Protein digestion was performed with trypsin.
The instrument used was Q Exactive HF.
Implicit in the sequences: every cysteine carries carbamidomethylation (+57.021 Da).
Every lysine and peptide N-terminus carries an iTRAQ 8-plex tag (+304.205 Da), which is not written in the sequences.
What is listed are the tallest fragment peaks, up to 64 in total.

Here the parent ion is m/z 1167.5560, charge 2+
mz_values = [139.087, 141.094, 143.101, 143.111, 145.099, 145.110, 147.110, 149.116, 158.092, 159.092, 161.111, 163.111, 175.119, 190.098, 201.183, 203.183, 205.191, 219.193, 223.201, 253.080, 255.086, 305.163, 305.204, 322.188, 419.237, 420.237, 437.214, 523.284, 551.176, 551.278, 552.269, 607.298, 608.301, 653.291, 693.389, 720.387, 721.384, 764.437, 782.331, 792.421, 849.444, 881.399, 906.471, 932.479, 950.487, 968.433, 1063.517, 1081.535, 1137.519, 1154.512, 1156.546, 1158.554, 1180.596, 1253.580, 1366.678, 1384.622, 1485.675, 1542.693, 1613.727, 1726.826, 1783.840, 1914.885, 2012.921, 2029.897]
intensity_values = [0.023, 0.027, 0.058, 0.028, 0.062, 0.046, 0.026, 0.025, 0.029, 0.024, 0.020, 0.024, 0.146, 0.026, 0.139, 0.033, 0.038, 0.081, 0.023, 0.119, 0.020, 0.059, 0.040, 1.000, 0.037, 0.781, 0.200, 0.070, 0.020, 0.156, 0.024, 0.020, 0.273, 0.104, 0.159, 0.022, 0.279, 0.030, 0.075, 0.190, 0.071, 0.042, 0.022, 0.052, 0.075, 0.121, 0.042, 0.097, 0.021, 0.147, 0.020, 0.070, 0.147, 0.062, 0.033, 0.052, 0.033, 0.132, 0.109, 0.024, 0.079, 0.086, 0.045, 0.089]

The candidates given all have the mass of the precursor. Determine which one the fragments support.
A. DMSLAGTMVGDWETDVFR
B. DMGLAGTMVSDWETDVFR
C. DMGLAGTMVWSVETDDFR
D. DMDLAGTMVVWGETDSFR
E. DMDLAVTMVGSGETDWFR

It's C: DMGLAGTMVWSVETDDFR. How many b and y ions match? 7 for A, 21 for B, 27 for C, 7 for D and 7 for E.

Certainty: 99%
Ions assigned:
158.092  y1-NH3+
159.092  imm W
175.119  y1+
305.163  y2-NH3+
322.188  y2+
420.237  b1+
437.214  y3+
523.284  a2+
551.278  b2+
608.301  b3+
653.291  y5+
693.389  a4+
721.384  b4+
782.331  y6+
792.421  b5+
849.444  b6+
881.399  y7+
932.479  b7-H2O+
950.487  b7+
968.433  y8+
1063.517  b8-H2O+
1081.535  b8+
1154.512  y9+
1158.554  precursor-H2O++
1180.596  b9+
1253.580  y10+
1366.678  b10+
1384.622  y11+
1485.675  y12+
1542.693  y13+
1613.727  y14+
1726.826  y15+
1783.840  y16+
1914.885  y17+
2012.921  b16+